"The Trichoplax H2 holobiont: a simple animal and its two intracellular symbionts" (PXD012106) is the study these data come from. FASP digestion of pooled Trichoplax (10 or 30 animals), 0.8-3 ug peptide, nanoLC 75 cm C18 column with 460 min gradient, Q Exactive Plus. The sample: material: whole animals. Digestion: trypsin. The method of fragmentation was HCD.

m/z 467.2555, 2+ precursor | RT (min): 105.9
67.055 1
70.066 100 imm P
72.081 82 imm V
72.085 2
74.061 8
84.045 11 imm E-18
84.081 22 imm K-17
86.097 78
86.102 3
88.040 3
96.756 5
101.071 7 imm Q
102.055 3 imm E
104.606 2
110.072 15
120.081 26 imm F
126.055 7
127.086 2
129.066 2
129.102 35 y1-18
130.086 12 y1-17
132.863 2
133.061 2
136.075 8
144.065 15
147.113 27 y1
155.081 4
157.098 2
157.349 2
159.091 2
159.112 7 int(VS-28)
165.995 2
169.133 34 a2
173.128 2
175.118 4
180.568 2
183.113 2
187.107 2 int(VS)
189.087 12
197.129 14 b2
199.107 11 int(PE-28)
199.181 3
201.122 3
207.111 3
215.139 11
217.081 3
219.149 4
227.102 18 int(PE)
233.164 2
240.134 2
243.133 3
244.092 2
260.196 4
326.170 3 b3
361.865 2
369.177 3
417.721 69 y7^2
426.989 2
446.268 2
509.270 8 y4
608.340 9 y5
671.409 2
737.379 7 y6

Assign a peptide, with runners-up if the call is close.
VPEVSFQK, 95%